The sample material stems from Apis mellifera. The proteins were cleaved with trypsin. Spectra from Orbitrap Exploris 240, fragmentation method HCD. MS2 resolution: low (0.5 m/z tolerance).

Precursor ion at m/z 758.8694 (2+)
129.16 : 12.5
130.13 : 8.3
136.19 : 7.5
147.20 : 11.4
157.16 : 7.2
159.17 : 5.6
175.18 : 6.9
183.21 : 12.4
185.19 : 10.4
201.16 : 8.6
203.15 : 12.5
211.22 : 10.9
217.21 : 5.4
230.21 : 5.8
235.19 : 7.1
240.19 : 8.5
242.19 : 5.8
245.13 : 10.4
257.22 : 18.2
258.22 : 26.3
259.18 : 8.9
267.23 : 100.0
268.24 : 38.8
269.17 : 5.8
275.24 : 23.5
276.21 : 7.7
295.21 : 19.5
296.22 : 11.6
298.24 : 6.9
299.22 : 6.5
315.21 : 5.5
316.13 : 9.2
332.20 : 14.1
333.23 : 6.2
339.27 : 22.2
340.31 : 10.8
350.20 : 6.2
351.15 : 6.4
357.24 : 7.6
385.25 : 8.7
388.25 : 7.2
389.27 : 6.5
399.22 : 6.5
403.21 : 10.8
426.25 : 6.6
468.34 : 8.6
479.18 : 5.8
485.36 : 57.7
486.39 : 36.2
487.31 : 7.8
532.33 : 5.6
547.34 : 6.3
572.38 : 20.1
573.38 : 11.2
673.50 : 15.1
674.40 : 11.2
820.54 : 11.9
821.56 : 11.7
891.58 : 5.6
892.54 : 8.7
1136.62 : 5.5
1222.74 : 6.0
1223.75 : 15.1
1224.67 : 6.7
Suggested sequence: FFSDEAFTSPIQK, high
Modified residues: none | Molecular formula: C71H101N15O22 | Cleavages seen: 9 of 12 | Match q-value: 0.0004
Fragment annotation:
129.16 : 12.5 <y1-H2O>
130.13 : 8.3 <unassigned>
136.19 : 7.5 <unassigned>
147.20 : 11.4 <y1>
157.16 : 7.2 <unassigned>
159.17 : 5.6 <unassigned>
175.18 : 6.9 <unassigned>
183.21 : 12.4 <unassigned>
185.19 : 10.4 <unassigned>
201.16 : 8.6 <unassigned>
203.15 : 12.5 <unassigned>
211.22 : 10.9 <unassigned>
217.21 : 5.4 <unassigned>
230.21 : 5.8 <unassigned>
235.19 : 7.1 <unassigned>
240.19 : 8.5 <unassigned>
242.19 : 5.8 <unassigned>
245.13 : 10.4 <unassigned>
257.22 : 18.2 <y2-H2O>
258.22 : 26.3 <y2-NH3>
259.18 : 8.9 <unassigned>
267.23 : 100.0 <a2>
268.24 : 38.8 <unassigned>
269.17 : 5.8 <unassigned>
275.24 : 23.5 <y2>
276.21 : 7.7 <unassigned>
295.21 : 19.5 <b2>
296.22 : 11.6 <unassigned>
298.24 : 6.9 <unassigned>
299.22 : 6.5 <unassigned>
315.21 : 5.5 <unassigned>
316.13 : 9.2 <unassigned>
332.20 : 14.1 <unassigned>
333.23 : 6.2 <unassigned>
339.27 : 22.2 <unassigned>
340.31 : 10.8 <unassigned>
350.20 : 6.2 <unassigned>
351.15 : 6.4 <unassigned>
357.24 : 7.6 <unassigned>
385.25 : 8.7 <unassigned>
388.25 : 7.2 <y3>
389.27 : 6.5 <unassigned>
399.22 : 6.5 <unassigned>
403.21 : 10.8 <unassigned>
426.25 : 6.6 <unassigned>
468.34 : 8.6 <y4-NH3>
479.18 : 5.8 <b4-H2O>
485.36 : 57.7 <y4>
486.39 : 36.2 <unassigned>
487.31 : 7.8 <unassigned>
532.33 : 5.6 <unassigned>
547.34 : 6.3 <unassigned>
572.38 : 20.1 <y5>
573.38 : 11.2 <unassigned>
673.50 : 15.1 <y6>
674.40 : 11.2 <unassigned>
820.54 : 11.9 <y7>
821.56 : 11.7 <unassigned>
891.58 : 5.6 <y8>
892.54 : 8.7 <unassigned>
1136.62 : 5.5 <unassigned>
1222.74 : 6.0 <y11>
1223.75 : 15.1 <unassigned>
1224.67 : 6.7 <unassigned>